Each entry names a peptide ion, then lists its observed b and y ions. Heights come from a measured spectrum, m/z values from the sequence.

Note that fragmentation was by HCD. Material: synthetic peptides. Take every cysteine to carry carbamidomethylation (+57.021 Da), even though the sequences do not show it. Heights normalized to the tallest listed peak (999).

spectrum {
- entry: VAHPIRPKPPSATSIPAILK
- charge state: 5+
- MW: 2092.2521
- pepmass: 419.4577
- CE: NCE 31
"m/z","RelativeIntensity","annotation"
"776.952","10","b15 2+"
"720.410","300","b14 2+"
"676.893","71","b13 2+"
"674.410","47","b6"
"596.036","19","y17 3+"
"541.371","999","y5"
"518.309","96","b5"
"518.303","96","b15 3+"
"480.609","217","b14 3+"
"444.318","299","y4"
"373.281","157","y3"
"371.247","11","y7 2+"
"365.226","67","b10 3+"
"337.708","38","b6 2+"
"308.172","402","b3"
"271.189","879","y5 2+"
"260.197","385","y2"
"187.144","80","y3 2+"
"171.113","456","b2"
"147.113","469","y1"
}

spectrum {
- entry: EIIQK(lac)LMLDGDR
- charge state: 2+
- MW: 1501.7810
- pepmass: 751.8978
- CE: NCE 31
"m/z","RelativeIntensity","annotation"
"1260.662","48","y10"
"1147.578","92","y9"
"1019.519","203","y8"
"928.517","999","b7"
"819.403","325","y7"
"706.319","330","y6"
"687.376","31","y11 2+"
"684.393","60","b5"
"607.328","53","b10 2+"
"575.278","234","y5"
"521.304","4","b8 2+"
"510.263","35","y8 2+"
"484.277","47","b4"
"464.762","117","b7 2+"
"462.194","137","y4"
"356.218","77","b3"
"347.167","270","y3"
"290.146","282","y2"
"243.134","565","b2"
"175.119","442","y1"
}

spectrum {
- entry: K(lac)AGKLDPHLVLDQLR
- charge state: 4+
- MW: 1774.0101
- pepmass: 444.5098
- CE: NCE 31
"m/z","RelativeIntensity","annotation"
"919.500","83","b8"
"743.441","36","y6"
"685.388","432","b6"
"680.385","33","b12 2+"
"644.373","728","y5"
"622.872","48","b11 2+"
"570.361","35","b5"
"566.330","188","b10 2+"
"545.822","240","y9 2+"
"531.289","714","y4"
"516.795","813","b9 2+"
"497.296","132","y8 2+"
"460.253","999","b8 2+"
"457.277","222","b4"
"416.262","566","y3"
"377.889","102","b10 3+"
"372.224","33","y6 2+"
"343.198","55","b6 2+"
"329.182","21","b3"
"288.203","268","y2"
"272.160","459","b2"
"266.148","14","y4 2+"
"229.142","37","b4 2+"
"175.119","369","y1"
}

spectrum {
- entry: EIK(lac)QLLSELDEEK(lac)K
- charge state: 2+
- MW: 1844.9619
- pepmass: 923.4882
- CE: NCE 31
"m/z","RelativeIntensity","annotation"
"1603.843","11","y12"
"1403.726","140","y11"
"1275.668","999","y10"
"1162.584","345","y9"
"1049.500","867","y8"
"962.468","340","y7"
"884.509","34","b7"
"833.425","404","y6"
"720.341","347","y5"
"684.393","212","b5"
"605.314","280","y4"
"571.309","161","b4"
"476.271","144","y3"
"443.250","549","b3"
"347.229","467","y2"
"243.134","267","b2"
"147.113","391","y1"
}

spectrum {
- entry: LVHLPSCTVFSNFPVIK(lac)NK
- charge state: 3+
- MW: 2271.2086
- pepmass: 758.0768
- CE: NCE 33
"m/z","RelativeIntensity","annotation"
"1265.689","121","y10"
"1118.620","128","y9"
"1031.588","87","y8"
"917.545","143","y7"
"770.477","999","y6"
"733.406","11","y12 2+"
"673.424","107","y5"
"647.388","38","b6"
"574.356","284","y4"
"463.303","289","b4"
"461.272","380","y3"
"459.276","31","y7 2+"
"385.742","181","y6 2+"
"350.219","306","b3"
"324.197","19","b6 2+"
"261.156","136","y2"
"213.160","28","b2"
"147.113","47","y1"
}

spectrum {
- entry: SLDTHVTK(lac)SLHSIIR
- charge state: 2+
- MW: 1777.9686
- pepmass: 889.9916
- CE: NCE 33
"m/z","RelativeIntensity","annotation"
"1578.860","42","y13"
"1362.785","121","y11"
"1225.726","457","y10"
"1126.658","999","y9"
"1041.521","25","b9"
"1025.610","203","y8"
"954.489","39","b8"
"825.494","263","y7"
"789.934","58","y13 2+"
"754.373","44","b7"
"738.462","89","y6"
"732.420","139","y12 2+"
"689.852","22","b12 2+"
"681.896","140","y11 2+"
"653.325","204","b6"
"625.378","107","y5"
"554.257","312","b5"
"488.319","156","y4"
"417.198","39","b4"
"401.287","47","y3"
"316.150","65","b3"
"288.203","47","y2"
"201.123","79","b2"
"175.119","193","y1"
}

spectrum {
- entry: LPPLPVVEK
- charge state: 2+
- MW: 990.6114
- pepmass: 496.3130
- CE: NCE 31
"m/z","RelativeIntensity","annotation"
"878.535","89","y8"
"781.482","972","y7"
"684.429","43","y6"
"617.402","11","b6"
"571.345","391","y5"
"439.771","999","y8 2+"
"421.281","18","b4"
"391.245","91","y7 2+"
"375.224","89","y3"
"308.197","68","b3"
"286.176","21","y5 2+"
"276.155","38","y2"
"211.144","411","b2"
"147.113","110","y1"
}

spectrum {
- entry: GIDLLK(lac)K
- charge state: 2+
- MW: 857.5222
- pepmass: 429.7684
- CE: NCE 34
"m/z","RelativeIntensity","annotation"
"688.424","658","y5"
"573.397","225","y4"
"460.313","371","y3"
"399.224","17","b4"
"347.229","999","y2"
"286.140","210","b3"
"171.113","351","b2"
"147.113","123","y1"
}

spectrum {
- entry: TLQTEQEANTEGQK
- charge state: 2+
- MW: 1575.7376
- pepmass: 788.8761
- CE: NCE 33
"m/z","RelativeIntensity","annotation"
"901.426","115","b8"
"830.389","729","b7"
"701.346","991","b6"
"444.245","66","b4"
"343.198","217","b3"
"215.139","145","b2"
"147.113","999","y1"
}

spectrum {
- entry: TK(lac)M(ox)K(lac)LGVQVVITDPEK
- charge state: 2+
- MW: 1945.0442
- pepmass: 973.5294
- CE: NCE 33
"m/z","RelativeIntensity","annotation"
"1644.888","97","y14"
"1497.852","239","y13"
"1297.736","452","y12"
"1244.692","22","b10"
"1184.652","999","y11"
"1145.623","34","b9"
"1127.631","138","y10"
"1028.562","253","y9"
"918.496","53","b7"
"900.504","159","y8"
"822.948","23","y14 2+"
"819.428","49","b6"
"801.435","275","y7"
"762.407","103","b5"
"702.367","378","y6"
"649.323","270","b4"
"589.283","317","y5"
"488.235","199","y4"
"449.206","296","b3"
"373.208","819","y3"
"302.171","792","b2"
"276.155","48","y2"
"147.113","182","y1"
}

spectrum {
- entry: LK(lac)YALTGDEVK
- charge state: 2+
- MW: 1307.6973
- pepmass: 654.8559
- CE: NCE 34
"m/z","RelativeIntensity","annotation"
"1195.620","74","y10"
"995.504","999","y9"
"832.441","423","y8"
"761.404","255","y7"
"648.320","319","y6"
"548.308","51","b4"
"547.272","137","y5"
"490.251","31","y4"
"477.271","77","b3"
"375.224","78","y3"
"314.207","543","b2"
"246.181","97","y2"
"147.113","284","y1"
}

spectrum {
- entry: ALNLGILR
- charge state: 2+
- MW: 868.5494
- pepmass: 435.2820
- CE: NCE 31
"m/z","RelativeIntensity","annotation"
"798.520","22","y7"
"685.436","999","y6"
"571.393","365","y5"
"469.277","8","b5"
"458.309","687","y4"
"412.255","6","b4"
"401.287","81","y3"
"399.763","5","y7 2+"
"299.171","267","b3"
"288.203","104","y2"
"286.200","20","y5 2+"
"185.128","454","b2"
"175.119","447","y1"
}

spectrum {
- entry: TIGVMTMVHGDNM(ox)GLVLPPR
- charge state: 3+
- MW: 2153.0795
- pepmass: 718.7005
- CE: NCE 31
"m/z","RelativeIntensity","annotation"
"1785.870","18","b17"
"1652.825","23","y15"
"1420.737","44","y13"
"1184.609","136","y11"
"1012.561","24","y9"
"970.485","151","b9"
"970.481","151","y18 2+"
"941.970","40","y17 2+"
"941.965","40","b18 2+"
"898.518","7","y8"
"893.438","51","b17 2+"
"892.436","22","y16 2+"
"826.916","139","y15 2+"
"787.362","57","b15 2+"
"776.392","27","y14 2+"
"751.482","44","y7"
"734.358","5","b7"
"710.872","35","y13 2+"
"694.461","28","y6"
"661.338","86","y12 2+"
"603.317","24","b6"
"581.377","34","y5"
"564.298","151","y10 2+"
"482.309","136","y4"
"371.229","324","b4"
"369.224","777","y3"
"272.160","574","b3"
"215.139","999","b2"
"175.119","815","y1"
}